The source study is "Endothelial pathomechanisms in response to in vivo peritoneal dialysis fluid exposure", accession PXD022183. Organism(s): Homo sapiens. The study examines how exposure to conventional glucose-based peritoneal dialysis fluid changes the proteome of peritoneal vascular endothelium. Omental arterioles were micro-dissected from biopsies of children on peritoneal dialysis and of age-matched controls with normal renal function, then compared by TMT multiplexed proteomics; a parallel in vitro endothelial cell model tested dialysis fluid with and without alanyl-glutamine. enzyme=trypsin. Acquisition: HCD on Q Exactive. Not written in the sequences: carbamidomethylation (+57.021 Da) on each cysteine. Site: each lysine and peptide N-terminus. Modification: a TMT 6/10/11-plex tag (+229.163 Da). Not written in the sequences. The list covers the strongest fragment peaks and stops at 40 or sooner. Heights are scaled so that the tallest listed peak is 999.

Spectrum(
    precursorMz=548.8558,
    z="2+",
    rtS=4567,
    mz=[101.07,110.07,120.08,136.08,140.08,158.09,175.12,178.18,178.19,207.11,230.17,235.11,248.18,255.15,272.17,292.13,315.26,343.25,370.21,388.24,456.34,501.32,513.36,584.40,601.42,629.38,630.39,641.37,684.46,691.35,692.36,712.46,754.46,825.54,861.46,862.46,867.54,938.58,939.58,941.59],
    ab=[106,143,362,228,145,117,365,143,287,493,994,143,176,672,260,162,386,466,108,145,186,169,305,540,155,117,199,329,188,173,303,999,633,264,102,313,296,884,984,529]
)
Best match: ILGAQLPR (0.99)
Mods: only the fixed ones
Precursor error: +0.3 ppm
Cleavages seen: 7 of 7
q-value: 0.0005
Neutral mass: 1095.697 Da
Peak labels: y1 = 175.12, y2 = 272.17, y6 = 641.37, y7 = 754.46, b1 = 343.25, b2 = 456.34, b3 = 513.36, b4 = 584.40, b5 = 712.46, b6 = 825.54, y1-17 = 158.09, y2-17 = 255.15, a1 = 315.26, a5 = 684.46, internal-LGAQ = 370.21, imm Q = 101.07, whole tag = 230.17